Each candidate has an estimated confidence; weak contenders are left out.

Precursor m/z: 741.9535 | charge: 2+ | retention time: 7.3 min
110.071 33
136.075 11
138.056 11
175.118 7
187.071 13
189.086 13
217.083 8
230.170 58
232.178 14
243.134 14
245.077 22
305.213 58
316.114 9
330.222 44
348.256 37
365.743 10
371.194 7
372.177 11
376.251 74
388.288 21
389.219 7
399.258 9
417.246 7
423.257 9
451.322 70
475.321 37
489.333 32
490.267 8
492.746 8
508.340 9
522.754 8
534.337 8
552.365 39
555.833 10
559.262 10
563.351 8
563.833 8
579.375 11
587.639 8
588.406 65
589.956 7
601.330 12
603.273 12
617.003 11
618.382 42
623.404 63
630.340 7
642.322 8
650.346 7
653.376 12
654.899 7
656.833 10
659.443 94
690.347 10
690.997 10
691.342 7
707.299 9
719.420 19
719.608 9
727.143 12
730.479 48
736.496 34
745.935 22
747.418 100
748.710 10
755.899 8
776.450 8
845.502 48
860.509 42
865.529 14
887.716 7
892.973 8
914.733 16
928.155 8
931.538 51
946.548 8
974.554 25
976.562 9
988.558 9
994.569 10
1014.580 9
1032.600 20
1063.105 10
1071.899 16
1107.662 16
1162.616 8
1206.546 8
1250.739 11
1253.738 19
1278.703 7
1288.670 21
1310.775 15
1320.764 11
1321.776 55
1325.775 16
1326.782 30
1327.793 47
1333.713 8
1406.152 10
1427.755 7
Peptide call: [TMTpro]-ALEELATK[TMTpro], probability 99%
Calculated monoisotopic mass: 1481.8950 Da
Precursor mass error: -1.7 ppm
Backbone bonds with an ion: 7 of 7
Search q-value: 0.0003
Protein match: Tubulin polymerization-promoting protein family member 3 (TPPP3, Q9BW30)
Residues: 78-85
Organism: Homo sapiens
Ions assigned:
  747.418 b4
  376.251 b1
  451.322 y1
  623.404 y3
  305.213 whole tag
  931.538 b6
  860.509 b5
  618.382 b3
  552.365 y2
  348.256 a1
  736.496 y4
  489.333 b2
  1032.600 b7
  719.420 a4
  1107.662 y7
  865.529 y5
  372.177 internal LEE
  994.569 y6
  1014.580 b7-H2O
  976.562 y6-H2O

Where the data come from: Taxonomy: Homo sapiens. Recorded for this sample: run type: fraction series; material: spinal cord tissue; extract: high-pH reversed-phase peptide fraction; fraction: 87. Digestion enzyme: trypsin. Recorded with HCD fragmentation (instrument: Orbitrap Astral).